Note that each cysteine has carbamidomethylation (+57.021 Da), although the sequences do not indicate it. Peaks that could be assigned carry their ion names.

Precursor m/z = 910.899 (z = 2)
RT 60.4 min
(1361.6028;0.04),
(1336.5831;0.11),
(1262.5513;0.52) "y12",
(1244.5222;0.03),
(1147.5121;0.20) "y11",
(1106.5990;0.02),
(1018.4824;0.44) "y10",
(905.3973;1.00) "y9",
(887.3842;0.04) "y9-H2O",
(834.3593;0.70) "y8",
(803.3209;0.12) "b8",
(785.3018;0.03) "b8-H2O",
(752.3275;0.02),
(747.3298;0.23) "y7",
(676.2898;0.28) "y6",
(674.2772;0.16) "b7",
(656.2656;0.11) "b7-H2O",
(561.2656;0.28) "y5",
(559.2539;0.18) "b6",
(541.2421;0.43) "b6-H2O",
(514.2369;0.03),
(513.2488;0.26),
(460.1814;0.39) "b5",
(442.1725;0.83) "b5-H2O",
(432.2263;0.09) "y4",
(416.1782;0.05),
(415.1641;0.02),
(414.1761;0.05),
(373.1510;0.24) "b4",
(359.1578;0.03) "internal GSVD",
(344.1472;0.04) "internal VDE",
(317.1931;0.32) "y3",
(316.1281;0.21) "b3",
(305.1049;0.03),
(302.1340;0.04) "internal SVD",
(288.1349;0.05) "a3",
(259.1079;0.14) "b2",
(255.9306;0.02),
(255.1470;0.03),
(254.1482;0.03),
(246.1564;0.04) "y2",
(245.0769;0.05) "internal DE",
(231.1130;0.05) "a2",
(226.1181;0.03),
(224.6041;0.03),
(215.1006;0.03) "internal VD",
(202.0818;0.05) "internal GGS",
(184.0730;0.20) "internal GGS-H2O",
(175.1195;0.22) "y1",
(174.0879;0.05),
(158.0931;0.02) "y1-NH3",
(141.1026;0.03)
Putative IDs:
  (pyro)-QFGGSVDEIASADEDAAR (near certain, 99%)
Mods: cyclisation to pyroglutamate on the N-terminus | Molecular formula: C75H113N21O32 | Theoretical neutral mass: 1819.7861 Da | Intensity explained: 90% | Cleavages seen: 16 of 17 | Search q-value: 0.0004 | Source protein: SAM-dependent MTase RsmB/NOP-type domain-containing protein (SMACR_01688, A0A8S9A375) | Residues: 243-260 | Order taken from the database: Q1-F2

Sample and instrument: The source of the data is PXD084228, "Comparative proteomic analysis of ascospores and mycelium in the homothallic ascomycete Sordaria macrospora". The sample analysed here came from Sordaria macrospora. Conditions of this sample: genotype: wild type; medium: SWG medium. Peptides were generated by digestion with trypsin. The peptide ions were fragmented by HCD; the mass spectrometer was Q Exactive HF.